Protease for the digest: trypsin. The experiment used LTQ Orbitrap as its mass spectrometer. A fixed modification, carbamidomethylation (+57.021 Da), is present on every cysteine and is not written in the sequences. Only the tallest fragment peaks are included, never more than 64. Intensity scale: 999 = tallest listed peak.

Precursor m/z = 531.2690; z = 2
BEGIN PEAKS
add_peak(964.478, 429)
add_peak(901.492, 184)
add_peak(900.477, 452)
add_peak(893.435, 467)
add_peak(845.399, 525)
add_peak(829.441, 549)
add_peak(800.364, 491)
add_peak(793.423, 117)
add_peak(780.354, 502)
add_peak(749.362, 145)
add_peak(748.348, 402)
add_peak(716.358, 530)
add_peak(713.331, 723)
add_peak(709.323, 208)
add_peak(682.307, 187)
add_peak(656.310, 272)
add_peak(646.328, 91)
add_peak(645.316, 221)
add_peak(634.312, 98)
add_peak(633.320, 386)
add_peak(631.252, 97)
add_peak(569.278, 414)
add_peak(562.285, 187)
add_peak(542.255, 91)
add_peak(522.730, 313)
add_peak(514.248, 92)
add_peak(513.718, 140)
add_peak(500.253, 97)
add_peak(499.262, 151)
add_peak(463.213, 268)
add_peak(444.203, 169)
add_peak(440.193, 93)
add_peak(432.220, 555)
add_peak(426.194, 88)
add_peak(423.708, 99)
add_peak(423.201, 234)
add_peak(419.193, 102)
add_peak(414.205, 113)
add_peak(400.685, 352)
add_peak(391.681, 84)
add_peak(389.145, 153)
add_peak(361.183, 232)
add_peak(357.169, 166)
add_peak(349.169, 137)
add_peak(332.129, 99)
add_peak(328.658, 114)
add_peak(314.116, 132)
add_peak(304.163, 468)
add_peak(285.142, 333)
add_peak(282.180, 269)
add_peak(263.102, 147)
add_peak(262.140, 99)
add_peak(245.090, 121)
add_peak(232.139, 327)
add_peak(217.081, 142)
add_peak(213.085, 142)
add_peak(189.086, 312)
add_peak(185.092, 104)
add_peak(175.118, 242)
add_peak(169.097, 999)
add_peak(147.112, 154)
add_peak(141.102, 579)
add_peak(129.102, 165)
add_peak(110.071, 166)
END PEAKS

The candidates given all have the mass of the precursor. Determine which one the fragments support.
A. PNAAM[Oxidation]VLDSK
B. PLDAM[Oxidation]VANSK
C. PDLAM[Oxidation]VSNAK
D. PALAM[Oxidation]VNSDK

Option D. The counts of b and y ions that match are 3 for A, 3 for B, 3 for C and 12 for D.

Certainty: high
Peaks accounted for: 169.097 b2+, 141.102 a2+, 829.441 y8-CH4SO+, 716.358 y7-CH4SO+, 780.354 y7+, 893.435 y8+, 900.477 y9-CH4SO+, 964.478 y9+, 282.180 b3+, 463.213 y4+, 645.316 y6-CH4SO+, 709.323 y6+, 562.285 y5+, 129.102 y1-H2O+, 147.112 y1+, 349.169 y3+, 262.140 y2+, 500.253 b5+